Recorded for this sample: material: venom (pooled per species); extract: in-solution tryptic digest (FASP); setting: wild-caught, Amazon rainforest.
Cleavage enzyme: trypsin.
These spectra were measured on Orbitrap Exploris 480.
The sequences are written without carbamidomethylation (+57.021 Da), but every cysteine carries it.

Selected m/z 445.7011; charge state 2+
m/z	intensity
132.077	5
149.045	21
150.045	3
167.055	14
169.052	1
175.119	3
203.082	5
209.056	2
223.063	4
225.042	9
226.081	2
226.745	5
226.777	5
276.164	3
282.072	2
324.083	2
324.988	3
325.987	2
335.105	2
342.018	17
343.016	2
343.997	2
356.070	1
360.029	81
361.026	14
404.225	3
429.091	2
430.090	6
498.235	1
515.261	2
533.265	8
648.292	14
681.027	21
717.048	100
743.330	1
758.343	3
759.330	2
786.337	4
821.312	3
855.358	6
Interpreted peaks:
| m/z | ion |
|---|---|
| 175.119 | y1 +R |
| 276.164 | y2 +T |
| 404.225 | y3 +Q |
| 533.265 | y4 +E |
| 648.292 | y5 +D |
| 515.261 | y4-H2O |
| 758.343 | y6-H2O |
| 759.330 | y6-NH3 |
| 226.081 | b2-NH3 |
Sequence: NQDEQTR
Estimated confidence: fairly confident
PTMs: none; Elemental formula: C33H55N13O16; Calculated monoisotopic mass: 889.3890 Da; Intensity explained: 10%; Neutral mass: 889.388 Da